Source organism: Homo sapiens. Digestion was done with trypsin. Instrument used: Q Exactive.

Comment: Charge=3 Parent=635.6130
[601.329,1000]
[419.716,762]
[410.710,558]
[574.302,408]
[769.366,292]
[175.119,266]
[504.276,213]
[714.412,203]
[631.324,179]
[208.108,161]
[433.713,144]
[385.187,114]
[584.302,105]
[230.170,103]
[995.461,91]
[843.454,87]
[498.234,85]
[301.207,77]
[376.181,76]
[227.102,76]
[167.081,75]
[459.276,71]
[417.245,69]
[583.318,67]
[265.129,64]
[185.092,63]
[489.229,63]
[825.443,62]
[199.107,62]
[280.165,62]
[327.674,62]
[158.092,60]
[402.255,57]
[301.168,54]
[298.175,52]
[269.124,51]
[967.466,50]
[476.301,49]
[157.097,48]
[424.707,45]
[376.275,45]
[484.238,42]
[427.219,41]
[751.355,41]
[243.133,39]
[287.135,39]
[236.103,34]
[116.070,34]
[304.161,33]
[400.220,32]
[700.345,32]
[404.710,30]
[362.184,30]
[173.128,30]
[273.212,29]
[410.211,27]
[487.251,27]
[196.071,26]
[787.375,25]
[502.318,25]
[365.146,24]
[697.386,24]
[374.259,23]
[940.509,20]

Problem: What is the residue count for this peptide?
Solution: 15 residues in total.

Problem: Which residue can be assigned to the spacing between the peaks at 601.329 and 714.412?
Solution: Spacing 113.083 -> leucine or isoleucine (L/I), residue mass 113.084.

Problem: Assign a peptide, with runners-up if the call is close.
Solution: (tmt)-ATGDGS(ph)S(ph)PELPSLER (confidence 0.99)

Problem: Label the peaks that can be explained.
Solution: 601.329 = y5, 574.302 = b4, 175.119 = y1, 504.276 = y4, 714.412 = y6, 631.324 = b5, 584.302 = y5-NH3, 230.170 = cleaved tag, 843.454 = y7, 301.207 = b1, 227.102 = int. PE, 167.081 = int. PS-H2O, 459.276 = b3, 417.245 = y3, 583.318 = y5-H2O, 185.092 = int. PS, 825.443 = y7-H2O, 199.107 = int. PE-CO, 280.165 = int. LPS-H2O, 158.092 = y1-NH3, 402.255 = b2, 301.168 = y5^2, 298.175 = int. LPS, 157.097 = int. PS-CO, 427.219 = int. ELPS, 243.133 = int. EL, 287.135 = y2-NH3, 304.161 = y2, 400.220 = y3-NH3, 700.345 = b6-H3PO4, 273.212 = a1, 487.251 = y4-NH3, 697.386 = y6-NH3, 374.259 = a2, 940.509 = y8

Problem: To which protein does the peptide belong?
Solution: Zinc finger protein 106 (ZNF106, Q9H2Y7), residues 1020 to 1034.

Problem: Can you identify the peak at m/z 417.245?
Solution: The m/z 417.245 peak is y3, meaning the last 3 residues (LER), charge 1+.

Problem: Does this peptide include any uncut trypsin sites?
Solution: There are none.

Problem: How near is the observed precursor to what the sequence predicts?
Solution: The expected m/z is 635.6129, making the error +0.2 ppm.